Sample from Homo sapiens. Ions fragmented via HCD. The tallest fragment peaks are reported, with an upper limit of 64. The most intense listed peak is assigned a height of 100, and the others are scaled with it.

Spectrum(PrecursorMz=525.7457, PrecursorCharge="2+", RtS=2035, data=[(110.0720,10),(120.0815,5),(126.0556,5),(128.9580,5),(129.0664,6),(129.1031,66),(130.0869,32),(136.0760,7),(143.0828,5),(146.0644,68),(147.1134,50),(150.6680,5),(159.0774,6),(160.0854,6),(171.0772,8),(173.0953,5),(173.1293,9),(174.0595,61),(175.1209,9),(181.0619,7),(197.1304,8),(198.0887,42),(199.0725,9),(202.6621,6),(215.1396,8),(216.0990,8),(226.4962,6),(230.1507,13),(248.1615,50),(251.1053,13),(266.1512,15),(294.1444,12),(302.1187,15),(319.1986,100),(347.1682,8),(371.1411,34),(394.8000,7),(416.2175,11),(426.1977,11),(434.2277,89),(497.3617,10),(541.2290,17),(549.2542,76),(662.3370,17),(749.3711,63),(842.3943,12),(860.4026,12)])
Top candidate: (ac)-MQSLDDATK
Est. probability: 0.99
Formula: C42H71N11O18S | Precursor mass error: +6.6 ppm | Explained intensity: 77% | Bond coverage: 8 of 8 | Measured neutral mass: 1049.477 Da | Stretches of unproven order: none
Fragment ions: y1 = 147.11 | y2 = 248.16 | y3 = 319.20 | y4 = 434.23 | y5 = 549.25 | y6 = 662.34 | y7 = 749.37 | b1 = 174.06 | b2 = 302.12 | y1-H2O = 129.10 | y1-NH3 = 130.09 | y2-H2O = 230.15 | y4-H2O = 416.22 | y8-NH3 = 860.40 | b3-H2O = 371.14 | a1 = 146.06 | int QS-H2O = 198.09 | int QS = 216.10